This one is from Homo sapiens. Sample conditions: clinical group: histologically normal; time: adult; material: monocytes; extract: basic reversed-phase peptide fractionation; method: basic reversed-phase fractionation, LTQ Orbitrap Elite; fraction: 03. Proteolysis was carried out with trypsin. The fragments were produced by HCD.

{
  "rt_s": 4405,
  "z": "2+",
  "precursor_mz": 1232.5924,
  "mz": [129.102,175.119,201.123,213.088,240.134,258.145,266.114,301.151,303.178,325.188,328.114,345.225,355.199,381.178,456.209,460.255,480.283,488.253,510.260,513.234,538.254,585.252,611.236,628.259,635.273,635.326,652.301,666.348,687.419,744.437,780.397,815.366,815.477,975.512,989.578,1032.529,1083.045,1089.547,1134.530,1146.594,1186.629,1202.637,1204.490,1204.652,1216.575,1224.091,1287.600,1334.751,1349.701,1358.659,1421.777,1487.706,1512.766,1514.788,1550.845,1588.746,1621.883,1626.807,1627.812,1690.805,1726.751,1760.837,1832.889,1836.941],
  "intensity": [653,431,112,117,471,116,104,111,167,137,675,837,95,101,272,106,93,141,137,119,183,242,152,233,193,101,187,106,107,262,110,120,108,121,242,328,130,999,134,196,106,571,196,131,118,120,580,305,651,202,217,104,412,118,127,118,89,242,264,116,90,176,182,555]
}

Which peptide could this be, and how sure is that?
1. [+43.0058]-EKPDDPLNYFLGGC[+57.0215]AGGLTLGAR | 90%

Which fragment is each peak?
175.119 → y1
213.088 → internal-PD
301.151 → b2
303.178 → y3
325.188 → internal-PLN
328.114 → internal-PDD
381.178 → b3-NH3
456.209 → internal-KPDD
488.253 → internal-PLNY
513.234 → b4
538.254 → internal-PDDPL
611.236 → b5-NH3
628.259 → b5
666.348 → y14-H2O^2
687.419 → y7
744.437 → y8
815.477 → y9
975.512 → y10
1032.529 → y11
1089.547 → y12
1146.594 → y22^2
1202.637 → y13
1224.091 → parent-NH3^2
1349.701 → y14
1512.766 → y15
1626.807 → y16
1627.812 → y16+i
1836.941 → y18

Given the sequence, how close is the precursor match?
Against the calculated m/z of 1232.5999, the error is -6.1 ppm.

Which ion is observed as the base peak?
m/z 1089.547 is identified as y12, representing the last 12 residues (GGCAGGLTLGAR), charge 1+.

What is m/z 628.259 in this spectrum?
m/z 628.259 is b5: the first 5 residues (EKPDD), charge 1+.